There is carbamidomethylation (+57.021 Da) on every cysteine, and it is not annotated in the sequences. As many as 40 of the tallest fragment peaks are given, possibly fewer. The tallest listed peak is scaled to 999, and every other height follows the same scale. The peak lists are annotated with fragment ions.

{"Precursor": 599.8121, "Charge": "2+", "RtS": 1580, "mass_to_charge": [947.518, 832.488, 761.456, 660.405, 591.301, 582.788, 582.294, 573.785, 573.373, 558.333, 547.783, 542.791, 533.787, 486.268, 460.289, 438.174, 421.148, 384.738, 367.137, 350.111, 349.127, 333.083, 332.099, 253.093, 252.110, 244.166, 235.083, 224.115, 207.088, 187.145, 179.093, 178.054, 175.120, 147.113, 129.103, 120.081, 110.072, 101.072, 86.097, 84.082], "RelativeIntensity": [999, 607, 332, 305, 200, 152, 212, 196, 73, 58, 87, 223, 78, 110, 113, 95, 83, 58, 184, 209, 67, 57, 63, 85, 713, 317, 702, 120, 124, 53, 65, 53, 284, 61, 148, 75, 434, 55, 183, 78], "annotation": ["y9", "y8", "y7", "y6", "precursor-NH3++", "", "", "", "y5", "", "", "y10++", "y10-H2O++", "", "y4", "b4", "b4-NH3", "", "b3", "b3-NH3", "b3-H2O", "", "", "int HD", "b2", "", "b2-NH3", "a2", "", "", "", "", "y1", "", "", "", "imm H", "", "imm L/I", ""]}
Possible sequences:
1. NHDATSLATLR - 99%
Mods: none | Intensity explained: 75% | Source protein: Deacetylase sirtuin-type domain-containing protein (FUG_LOCUS89511, A0A2H3GPG7) | Protein positions: 76-86 | Protein's organism: Gibberella zeae | Neutral mass: 1197.610 Da | Residues whose order the peaks leave open: A8-L10

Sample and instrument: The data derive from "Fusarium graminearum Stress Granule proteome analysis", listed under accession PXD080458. The sample derives from Fusarium graminearum. The sample: extract: stress granule-enriched fraction. Protein cleavage by trypsin. The peptides were measured on Q Exactive.